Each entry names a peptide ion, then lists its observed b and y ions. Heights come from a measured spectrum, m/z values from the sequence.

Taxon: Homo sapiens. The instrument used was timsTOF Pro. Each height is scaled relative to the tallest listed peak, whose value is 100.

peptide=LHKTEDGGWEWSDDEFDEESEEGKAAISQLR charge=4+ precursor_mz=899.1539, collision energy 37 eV
251.150/60% = b2
503.294/48% = y4
536.809/90% = y10^2+
577.267/68% = b10^2+
601.330/41% = y11^2+
616.378/54% = y5
670.307/61% = b11^2+
758.452/18% = y7
831.402/64% = y15^2+
893.371/100% = b15^2+
904.937/51% = y16^2+
966.905/52% = b16^2+
1024.485/54% = b9
1026.971/70% = y18^2+
1084.485/81% = y19^2+
1128.001/57% = y20^2+
1196.977/65% = b20^2+
1221.041/46% = y21^2+
1285.562/60% = y22^2+

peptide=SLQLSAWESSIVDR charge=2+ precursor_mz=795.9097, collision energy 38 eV
329.182/100% = b3
389.214/31% = y3
442.266/50% = b4
502.298/61% = y4
529.298/37% = b5
589.330/41% = y5
600.335/57% = b6
676.362/50% = y6
786.414/5% = b7
805.405/43% = y7
915.457/44% = b8
991.484/45% = y8
1062.521/31% = y9
1149.553/55% = y10
1262.638/8% = y11

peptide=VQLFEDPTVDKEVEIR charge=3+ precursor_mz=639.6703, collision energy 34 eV
341.218/67% = b3
516.314/63% = y4
593.327/67% = y10^2+
645.357/49% = y5
650.841/88% = y11^2+
773.452/40% = y6
788.896/68% = y13^2+
845.438/100% = y14^2+
888.479/44% = y7
987.547/39% = y8
1185.647/8% = y10
1429.717/27% = y12